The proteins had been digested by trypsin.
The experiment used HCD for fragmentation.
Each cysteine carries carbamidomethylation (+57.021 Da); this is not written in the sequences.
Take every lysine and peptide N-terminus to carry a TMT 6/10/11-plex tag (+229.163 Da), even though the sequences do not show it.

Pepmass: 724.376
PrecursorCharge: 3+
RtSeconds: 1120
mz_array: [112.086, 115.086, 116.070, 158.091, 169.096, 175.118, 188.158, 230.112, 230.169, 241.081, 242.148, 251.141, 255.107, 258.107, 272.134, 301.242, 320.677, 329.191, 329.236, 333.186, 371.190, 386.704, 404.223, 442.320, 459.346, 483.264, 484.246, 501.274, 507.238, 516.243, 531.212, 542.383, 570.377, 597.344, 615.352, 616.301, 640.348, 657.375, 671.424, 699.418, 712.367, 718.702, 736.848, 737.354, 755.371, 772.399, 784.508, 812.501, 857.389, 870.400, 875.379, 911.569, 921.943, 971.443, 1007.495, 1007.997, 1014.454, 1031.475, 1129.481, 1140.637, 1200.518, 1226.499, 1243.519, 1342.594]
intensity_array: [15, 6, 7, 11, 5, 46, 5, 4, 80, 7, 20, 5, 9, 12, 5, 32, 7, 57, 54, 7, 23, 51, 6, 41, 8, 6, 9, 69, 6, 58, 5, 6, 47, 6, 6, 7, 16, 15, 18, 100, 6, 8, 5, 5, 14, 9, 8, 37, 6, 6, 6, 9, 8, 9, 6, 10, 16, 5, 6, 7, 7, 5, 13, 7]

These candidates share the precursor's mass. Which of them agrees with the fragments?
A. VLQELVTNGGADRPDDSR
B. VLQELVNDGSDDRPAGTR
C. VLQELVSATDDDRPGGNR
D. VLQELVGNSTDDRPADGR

B: VLQELVNDGSDDRPAGTR.

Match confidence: 99%
Peak identities: 112.09 immonium R-17 | 158.09 y1-17 | 169.10 internal PA | 175.12 y1 | 230.11 internal AGT | 230.17 tag ion | 242.15 internal LQ | 251.14 y5^2 | 258.11 internal QE | 272.13 internal DR | 301.24 a1 | 320.68 y6-17^2 | 329.19 y6^2 | 329.24 b1 | 333.19 y3 | 371.19 internal LQE | 386.70 y7^2 | 404.22 y4 | 442.32 b2 | 483.26 y5-18 | 484.25 y5-17 | 501.27 y5 | 507.24 y10-18^2 | 516.24 y10^2 | 542.38 a3 | 570.38 b3 | 640.35 y6-17 | 657.38 y6 | 671.42 a4 | 699.42 b4 | 718.70 precursor-17^3 | 736.85 y14^2 | 737.35 y14^2+i | 755.37 y7-17 | 772.40 y7 | 784.51 a5 | 812.50 b5 | 870.40 y8-17 | 911.57 b6 | 921.94 y17^2 | 1014.45 y10-17 | 1031.48 y10 | 1129.48 y11-17 | 1140.64 b8 | 1243.52 y12-17 | 1342.59 y13-17